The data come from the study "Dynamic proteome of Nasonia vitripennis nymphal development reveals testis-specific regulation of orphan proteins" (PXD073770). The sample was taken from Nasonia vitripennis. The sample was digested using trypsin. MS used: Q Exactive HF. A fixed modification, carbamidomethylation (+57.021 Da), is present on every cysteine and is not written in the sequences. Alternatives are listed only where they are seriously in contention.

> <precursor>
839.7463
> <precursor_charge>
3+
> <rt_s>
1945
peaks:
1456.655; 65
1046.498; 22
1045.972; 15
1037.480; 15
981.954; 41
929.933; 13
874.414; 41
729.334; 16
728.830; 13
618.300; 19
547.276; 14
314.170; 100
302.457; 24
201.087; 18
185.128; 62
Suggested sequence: LAELQSQYKPNNEQQQAAAEEK
Confidence: strong
Could also be: n/a
PTMs: none | Formula: C106H169N31O40 | Monoisotopic mass: 2516.2143 Da | Error: +1.1 ppm | Backbone bonds with an ion: 8 of 21 | Species: Nasonia vitripennis | Neutral mass: 2516.217 Da
Assigned peaks: 185.13 = b2 | 201.09 = int AE | 314.17 = b3 | 547.28 = y5 | 618.30 = y6 | 728.83 = y13 2+ | 729.33 = y7-NH3 | 874.41 = y8 | 929.93 = y16-NH3 2+ | 981.95 = y17 2+ | 1037.48 = y18-NH3 2+ | 1045.97 = y18 2+ | 1456.66 = y13